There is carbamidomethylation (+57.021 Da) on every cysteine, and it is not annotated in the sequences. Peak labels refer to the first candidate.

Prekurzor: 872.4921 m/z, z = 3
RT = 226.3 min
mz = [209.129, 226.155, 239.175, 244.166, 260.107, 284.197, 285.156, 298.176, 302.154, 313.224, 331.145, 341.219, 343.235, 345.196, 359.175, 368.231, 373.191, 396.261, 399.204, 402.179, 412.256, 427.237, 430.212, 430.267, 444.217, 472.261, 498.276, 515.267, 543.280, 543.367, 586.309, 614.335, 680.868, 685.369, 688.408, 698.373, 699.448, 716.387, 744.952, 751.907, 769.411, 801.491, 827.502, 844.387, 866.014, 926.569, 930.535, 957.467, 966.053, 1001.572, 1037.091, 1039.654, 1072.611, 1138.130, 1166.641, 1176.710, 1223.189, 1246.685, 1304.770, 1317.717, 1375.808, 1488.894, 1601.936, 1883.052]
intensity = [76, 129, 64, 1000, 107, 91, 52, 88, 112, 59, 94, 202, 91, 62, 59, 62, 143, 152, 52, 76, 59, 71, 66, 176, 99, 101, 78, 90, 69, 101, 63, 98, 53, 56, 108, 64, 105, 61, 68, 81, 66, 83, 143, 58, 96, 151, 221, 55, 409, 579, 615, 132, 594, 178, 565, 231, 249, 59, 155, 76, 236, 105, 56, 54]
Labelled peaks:
- y2 +PK, 244.166
- y3 +V, 343.235
- y4 +S, 430.267
- y7 +GVI, 699.448
- y8 +Q, 827.502
- y9 +V, 926.569
- y10 +L, 1039.654
- y11 +H, 1176.710
- y12 +Q, 1304.770
- y13 +A, 1375.808
- y13^2+, 688.408
- y14 +L, 1488.894
- y14^2+, 744.952
- y15^2+ +L, 801.491
- y16^2+ +E, 866.014
- y17^2+ +E, 930.535
- y18^2+ +A, 966.053
- y19^2+ +A, 1001.572
- y20^2+ +A, 1037.091
- y21^2+ +A, 1072.611
- y22^2+ +M, 1138.130
- y23^2+ +G, 1166.641
- y24^2+ +L, 1223.189
- b3 +AVL, 284.197
- b4 +G, 341.219
- b5 +M, 472.261
- b7 +AA, 614.335
- b8 +A, 685.369
- y2-H2O, 226.155
- y4-H2O, 412.256
- a4, 313.224
- internal GMA, 260.107
- internal VQG, 285.156
- internal LGM, 302.154
- internal GMAA, 331.145
- internal LGMA, 373.191
Proposed peptides:
1) AVLGMAAAAEELLAQHLVQGVISVPK: 0.99
Elemental formula: C117H199N31O34S; Monoisotopic mass: 2614.4516 Da; Precursor mass error: +1.1 ppm; Intensity explained: 79%; Cleavages seen: 21 of 25; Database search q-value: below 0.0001; Taxon: Mus musculus

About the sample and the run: Species of origin: Mus musculus. Sample details: material: primary hepatocytes; genotype: liver-specific Cluh knockout. Digest: trypsin. The measurements used Q Exactive as the mass spectrometer and HCD for fragmentation.